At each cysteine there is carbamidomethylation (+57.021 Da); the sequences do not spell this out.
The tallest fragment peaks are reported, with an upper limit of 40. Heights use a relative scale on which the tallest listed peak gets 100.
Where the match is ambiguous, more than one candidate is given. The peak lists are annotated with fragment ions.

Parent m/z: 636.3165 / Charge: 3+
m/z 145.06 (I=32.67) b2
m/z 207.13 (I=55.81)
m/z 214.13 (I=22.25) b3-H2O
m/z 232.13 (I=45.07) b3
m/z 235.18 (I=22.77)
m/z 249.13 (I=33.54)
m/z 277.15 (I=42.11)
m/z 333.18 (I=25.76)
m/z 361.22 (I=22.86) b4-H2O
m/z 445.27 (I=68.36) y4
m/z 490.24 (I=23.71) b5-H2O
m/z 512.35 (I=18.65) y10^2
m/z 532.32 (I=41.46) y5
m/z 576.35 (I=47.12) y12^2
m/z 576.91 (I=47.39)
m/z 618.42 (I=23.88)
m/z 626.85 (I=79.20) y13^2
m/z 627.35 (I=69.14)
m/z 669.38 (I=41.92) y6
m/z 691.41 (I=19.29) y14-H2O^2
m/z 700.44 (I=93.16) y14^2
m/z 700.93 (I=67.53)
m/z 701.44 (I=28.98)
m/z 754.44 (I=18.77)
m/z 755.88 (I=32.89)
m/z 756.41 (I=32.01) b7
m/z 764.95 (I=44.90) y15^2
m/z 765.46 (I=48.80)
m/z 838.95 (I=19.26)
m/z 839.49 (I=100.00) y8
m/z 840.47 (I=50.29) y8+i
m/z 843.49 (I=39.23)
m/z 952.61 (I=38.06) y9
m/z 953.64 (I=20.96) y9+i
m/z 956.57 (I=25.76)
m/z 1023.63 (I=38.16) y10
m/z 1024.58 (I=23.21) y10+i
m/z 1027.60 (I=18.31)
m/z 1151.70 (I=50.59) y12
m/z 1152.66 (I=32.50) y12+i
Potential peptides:
  SGSFEFTGAALGLHSPNSK | near certain, 99%
Formula: C84H127N23O28
Theoretical neutral mass: 1905.9221 Da
Error: +2.9 ppm
Matched intensity: 61%
Bond coverage: 12 of 18
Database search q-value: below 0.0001
Protein match: DUF7482 domain-containing protein (Nmar_1753, A9A2X2)

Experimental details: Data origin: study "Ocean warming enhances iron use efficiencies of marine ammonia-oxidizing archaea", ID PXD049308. This sample is of Nitrosopumilus maritimus SCM1 origin. Sample details: strain: SCM1; material: whole cells; medium: trace metal clean medium with 1 mM ammonia. The sample was digested using trypsin. What were the spectra measured on? Orbitrap Fusion. Expect fragment mass errors of up to 0.5 m/z.